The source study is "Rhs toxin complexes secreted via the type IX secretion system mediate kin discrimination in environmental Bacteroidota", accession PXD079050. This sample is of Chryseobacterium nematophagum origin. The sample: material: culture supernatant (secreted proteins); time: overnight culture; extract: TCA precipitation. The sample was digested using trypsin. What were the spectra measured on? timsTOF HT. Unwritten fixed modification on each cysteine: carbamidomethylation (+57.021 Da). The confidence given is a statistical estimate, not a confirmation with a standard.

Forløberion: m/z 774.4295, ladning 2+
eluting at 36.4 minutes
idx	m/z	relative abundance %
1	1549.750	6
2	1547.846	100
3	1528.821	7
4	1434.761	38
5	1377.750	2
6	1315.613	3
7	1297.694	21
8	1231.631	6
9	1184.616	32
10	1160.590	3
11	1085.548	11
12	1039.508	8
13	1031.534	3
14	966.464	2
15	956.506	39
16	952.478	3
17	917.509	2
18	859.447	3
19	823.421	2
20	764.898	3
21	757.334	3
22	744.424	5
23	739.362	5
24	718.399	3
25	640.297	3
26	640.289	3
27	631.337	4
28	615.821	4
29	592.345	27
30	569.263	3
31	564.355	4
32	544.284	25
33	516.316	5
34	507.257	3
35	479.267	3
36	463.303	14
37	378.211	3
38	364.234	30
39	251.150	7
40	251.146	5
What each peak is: y5 (516.32), y6 (631.34), y7 (744.42), y8 (859.45), y9 (956.51), y10 (1085.55), y11 (1184.62), y12 (1297.69), y13 (1434.76), b2 (251.15), b3 (364.23), b4 (463.30), b5 (592.35), b8 (917.51), b10 (1160.59), b11 (1231.63), precursor (1547.85), internal-PDLDQA (640.30)
Candidate sequences:
- IHIVEPDLDQAVAK [almost certain]
Modifications: none | Molecular formula: C69H114N18O22 | Intensity explained: 78% | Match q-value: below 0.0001